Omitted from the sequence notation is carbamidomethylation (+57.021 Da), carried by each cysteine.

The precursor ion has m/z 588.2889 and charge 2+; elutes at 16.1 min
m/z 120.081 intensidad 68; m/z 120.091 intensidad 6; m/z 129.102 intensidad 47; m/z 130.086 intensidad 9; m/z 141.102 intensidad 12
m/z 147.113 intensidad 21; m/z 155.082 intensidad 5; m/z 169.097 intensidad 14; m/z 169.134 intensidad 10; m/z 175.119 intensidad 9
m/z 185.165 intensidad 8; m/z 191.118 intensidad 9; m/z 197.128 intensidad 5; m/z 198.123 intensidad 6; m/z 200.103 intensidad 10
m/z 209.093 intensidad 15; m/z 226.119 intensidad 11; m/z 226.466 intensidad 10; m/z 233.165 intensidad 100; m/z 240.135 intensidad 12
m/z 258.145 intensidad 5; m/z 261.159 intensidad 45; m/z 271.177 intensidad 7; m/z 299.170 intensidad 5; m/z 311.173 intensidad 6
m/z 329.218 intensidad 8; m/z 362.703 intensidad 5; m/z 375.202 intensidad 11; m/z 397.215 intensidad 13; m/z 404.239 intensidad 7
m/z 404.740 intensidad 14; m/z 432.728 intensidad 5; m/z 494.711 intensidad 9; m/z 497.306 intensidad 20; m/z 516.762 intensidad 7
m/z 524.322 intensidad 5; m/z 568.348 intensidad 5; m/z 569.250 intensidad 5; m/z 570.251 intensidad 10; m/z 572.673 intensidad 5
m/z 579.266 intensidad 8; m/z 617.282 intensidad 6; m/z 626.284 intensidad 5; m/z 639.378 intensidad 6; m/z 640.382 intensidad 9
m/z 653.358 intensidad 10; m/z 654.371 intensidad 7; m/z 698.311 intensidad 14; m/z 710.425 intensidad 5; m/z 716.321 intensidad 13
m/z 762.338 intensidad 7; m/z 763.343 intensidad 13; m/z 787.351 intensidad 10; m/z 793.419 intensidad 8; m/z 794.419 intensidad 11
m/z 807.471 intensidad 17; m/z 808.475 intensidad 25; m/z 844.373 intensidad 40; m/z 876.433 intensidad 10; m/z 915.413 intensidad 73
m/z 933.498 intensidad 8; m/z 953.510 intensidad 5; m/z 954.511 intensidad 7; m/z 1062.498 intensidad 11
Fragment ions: y1 147.113 | y3 375.202 | y6 716.321 | y7 787.351 | y8 844.373 | y10 1062.498 | b2 261.159 | b9 915.413 | y1-18 129.102 | y1-17 130.086 | y5-17 570.251 | y6-18 698.311 | a2 233.165 | internal AGA 200.103 | immonium F 120.081
Interpretation: LFAGAEPDNNK (prob. 99%)
Modified residues: none
Mass error: +1.2 ppm
Intensity explained: 53%
Bond coverage: 8 of 10
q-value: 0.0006
Precursor neutral mass: 1174.563 Da
Order not shown by the fragments: E6-D8

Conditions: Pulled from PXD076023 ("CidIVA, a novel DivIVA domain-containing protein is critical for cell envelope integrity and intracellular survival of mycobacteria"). Conditions of this sample: organism: Mycobacterium smegmatis; material: cell lysate immunoprecipitate; treatment: anti-FLAG pull-down; time: 12 h growth. enzyme=trypsin. Setup: orbitrap, HCD.